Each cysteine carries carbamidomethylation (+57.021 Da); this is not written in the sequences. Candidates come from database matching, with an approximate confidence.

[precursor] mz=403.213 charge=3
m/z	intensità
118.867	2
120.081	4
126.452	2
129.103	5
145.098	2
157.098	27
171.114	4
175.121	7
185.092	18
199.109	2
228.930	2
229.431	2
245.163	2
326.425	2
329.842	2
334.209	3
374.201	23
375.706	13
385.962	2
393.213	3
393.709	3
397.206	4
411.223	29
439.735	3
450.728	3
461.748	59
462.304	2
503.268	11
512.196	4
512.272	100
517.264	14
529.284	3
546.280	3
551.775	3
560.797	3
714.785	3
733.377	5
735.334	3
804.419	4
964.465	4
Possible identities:
#1 SPTTAGFSQRR	0.99
Modifications: none; Matched intensity: 84%; Backbone bonds with an ion: 6 of 10; Species: Homo sapiens
Explained peaks: 120.081 [immonium F], 157.098 [a2], 171.114 [internal-PT-CO], 175.121 [y1], 185.092 [b2], 199.109 [internal-PT], 374.201 [y10 3+], 375.706 [y6 2+], 397.206 [precursor-H2O 3+], 411.223 [y7 2+], 461.748 [y8 2+], 503.268 [y9-H2O 2+], 512.272 [y9 2+], 517.264 [b10 2+], 529.284 [y4-NH3], 560.797 [y10 2+], 733.377 [y6-NH3], 804.419 [y7-NH3]

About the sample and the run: Derived from Homo sapiens. The proteins had been digested by trypsin. Fragmentation: HCD.